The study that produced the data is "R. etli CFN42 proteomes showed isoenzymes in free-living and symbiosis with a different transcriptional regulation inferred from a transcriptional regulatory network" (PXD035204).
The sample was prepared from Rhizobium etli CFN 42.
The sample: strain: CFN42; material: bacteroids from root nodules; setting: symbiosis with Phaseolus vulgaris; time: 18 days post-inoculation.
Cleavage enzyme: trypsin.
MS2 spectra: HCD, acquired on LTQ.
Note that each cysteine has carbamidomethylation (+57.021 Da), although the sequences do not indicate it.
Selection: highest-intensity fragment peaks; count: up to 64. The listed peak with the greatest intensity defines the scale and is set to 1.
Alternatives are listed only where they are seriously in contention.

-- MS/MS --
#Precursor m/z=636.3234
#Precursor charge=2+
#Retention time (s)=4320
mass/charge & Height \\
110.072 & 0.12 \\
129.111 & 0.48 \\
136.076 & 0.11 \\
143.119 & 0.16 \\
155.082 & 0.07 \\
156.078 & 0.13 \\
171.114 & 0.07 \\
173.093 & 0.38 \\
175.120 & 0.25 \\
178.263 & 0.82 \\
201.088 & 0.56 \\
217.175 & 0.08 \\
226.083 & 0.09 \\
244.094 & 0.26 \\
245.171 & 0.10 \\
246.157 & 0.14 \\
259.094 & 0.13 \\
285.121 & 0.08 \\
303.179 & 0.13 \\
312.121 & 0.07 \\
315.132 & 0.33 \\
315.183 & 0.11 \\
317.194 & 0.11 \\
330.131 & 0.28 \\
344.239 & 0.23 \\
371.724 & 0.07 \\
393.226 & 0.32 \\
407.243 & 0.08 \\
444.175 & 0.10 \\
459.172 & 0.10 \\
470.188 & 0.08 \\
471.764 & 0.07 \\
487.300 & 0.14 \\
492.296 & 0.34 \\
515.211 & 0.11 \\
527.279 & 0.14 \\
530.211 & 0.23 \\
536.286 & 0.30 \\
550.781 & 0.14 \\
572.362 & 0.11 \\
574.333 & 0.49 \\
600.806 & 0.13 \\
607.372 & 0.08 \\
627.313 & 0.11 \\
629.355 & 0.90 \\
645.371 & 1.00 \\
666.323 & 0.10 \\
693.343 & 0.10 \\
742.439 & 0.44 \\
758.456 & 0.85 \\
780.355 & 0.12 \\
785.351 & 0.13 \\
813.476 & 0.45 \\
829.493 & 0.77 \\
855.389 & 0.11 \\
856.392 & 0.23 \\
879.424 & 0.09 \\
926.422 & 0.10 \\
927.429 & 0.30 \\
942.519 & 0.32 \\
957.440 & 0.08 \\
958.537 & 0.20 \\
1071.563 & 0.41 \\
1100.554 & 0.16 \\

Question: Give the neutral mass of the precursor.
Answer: By the relation M = (m/z − 1.00728) × 2, M is 1270.632 Da.

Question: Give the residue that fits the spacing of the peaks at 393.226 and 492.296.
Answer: With a residue mass of 99.068, valine (V) matches the gap of 99.070.

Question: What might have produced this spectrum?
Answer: AEEEAIHVFAR (confidence 99%)

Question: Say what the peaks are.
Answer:
ion	m/z
y5	629.355
b2	201.088
y7	813.476
y6	742.439
y9	1071.563
a2	173.093
y4	492.296
y8	942.519
y3	393.226
y9(2+)	536.286
b3	330.131
y1	175.120
b5	530.211
y2	246.157
y9-H2O(2+)	527.279
y10(2+)	600.806
internal-EE	259.094
b7	780.355
imm. H	110.072
y5(2+)	315.183
b4	459.172
b8	879.424
y7(2+)	407.243
y8(2+)	471.764
b3-H2O	312.121
y6(2+)	371.724

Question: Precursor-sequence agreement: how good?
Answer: Using the theoretical m/z of 636.3226, one obtains an error of +1.3 ppm.

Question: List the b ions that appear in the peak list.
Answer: b2, b3, b4, b5, b7 and b8.

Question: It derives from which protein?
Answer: Small ribosomal subunit protein bS1 (RHE_CH00891, Q2KBT4), residues 300 to 310.